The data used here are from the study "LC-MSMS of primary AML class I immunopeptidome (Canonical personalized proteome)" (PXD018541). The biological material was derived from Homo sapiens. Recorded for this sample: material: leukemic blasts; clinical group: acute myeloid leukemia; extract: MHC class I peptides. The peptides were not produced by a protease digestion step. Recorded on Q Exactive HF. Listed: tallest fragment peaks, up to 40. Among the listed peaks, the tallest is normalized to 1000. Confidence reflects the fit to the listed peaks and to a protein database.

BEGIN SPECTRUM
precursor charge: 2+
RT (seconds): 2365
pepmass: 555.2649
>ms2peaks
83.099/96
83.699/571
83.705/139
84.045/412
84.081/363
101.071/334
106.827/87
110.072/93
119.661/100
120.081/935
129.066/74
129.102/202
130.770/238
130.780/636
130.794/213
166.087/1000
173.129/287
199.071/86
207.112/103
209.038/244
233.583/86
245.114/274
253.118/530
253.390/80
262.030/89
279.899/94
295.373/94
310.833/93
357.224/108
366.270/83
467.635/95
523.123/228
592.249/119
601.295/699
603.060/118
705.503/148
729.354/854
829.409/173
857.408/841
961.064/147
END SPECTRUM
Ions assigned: imm(E-H2O) at 84.045, imm(Q) at 101.071, imm(F) at 120.081, y1 at 166.087, a2 at 173.129, y2 at 253.118, b3 at 357.224, b5 at 601.295, b6 at 729.354, b7 at 857.408
Best hit: SLREDQQSF (0.98)
Mods: none
Chemical formula: C46H72N14O18
Calculated monoisotopic mass: 1108.5149 Da
Mass error: +0.3 ppm
Backbone bonds with an ion: 5 of 8
Source protein: Linker for activation of T-cells family member 2 (LAT2, Q9GZY6)